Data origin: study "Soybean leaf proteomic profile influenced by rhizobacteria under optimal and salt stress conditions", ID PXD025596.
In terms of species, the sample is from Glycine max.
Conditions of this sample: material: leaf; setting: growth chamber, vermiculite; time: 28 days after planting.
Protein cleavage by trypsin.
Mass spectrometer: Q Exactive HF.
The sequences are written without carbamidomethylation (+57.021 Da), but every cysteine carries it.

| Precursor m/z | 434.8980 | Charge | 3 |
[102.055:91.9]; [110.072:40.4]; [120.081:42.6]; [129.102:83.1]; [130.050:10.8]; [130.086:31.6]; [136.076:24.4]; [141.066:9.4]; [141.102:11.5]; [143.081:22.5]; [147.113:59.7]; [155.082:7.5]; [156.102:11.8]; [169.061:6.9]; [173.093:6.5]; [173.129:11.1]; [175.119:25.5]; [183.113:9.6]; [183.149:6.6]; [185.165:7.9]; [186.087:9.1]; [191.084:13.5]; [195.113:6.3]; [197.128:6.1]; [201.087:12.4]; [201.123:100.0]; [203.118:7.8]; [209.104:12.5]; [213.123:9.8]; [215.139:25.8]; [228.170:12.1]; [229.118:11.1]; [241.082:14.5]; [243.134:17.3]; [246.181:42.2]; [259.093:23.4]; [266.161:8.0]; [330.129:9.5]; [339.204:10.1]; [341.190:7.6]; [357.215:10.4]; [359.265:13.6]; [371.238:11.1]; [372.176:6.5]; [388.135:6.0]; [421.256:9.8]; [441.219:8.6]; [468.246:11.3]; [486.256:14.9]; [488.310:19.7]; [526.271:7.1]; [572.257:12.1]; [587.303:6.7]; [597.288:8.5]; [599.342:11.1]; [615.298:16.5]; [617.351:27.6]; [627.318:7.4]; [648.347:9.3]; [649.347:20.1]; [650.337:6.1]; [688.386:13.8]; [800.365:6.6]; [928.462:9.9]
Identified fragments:
* 147.113 = y(1)
* 246.181 = y(2)
* 359.265 = y(3)
* 488.310 = y(4)
* 617.351 = y(5)
* 688.386 = y(6)
* 228.170 = b(2)
* 357.215 = b(3)
* 486.256 = b(4)
* 615.298 = b(5)
* 129.102 = y(1)-H2O
* 130.086 = y(1)-NH3
* 599.342 = y(5)-H2O
* 928.462 = y(8)-H2O
* 339.204 = b(3)-H2O
* 468.246 = b(4)-H2O
* 597.288 = b(5)-H2O
* 587.303 = a(5)
* 330.129 = int(EEA)
* 372.176 = int(EEI)
* 388.135 = int(EEE)
* 102.055 = imm(E)
Best match: KVEEEAEEIVK 99%
Calculated monoisotopic mass: 1301.6715 Da
Precursor error: +0.5 ppm
Share of listed intensity explained: 45%
Cleavages seen: 9 of 10
Neutral mass: 1301.672 Da
Residues the ladder does not order: K1-V2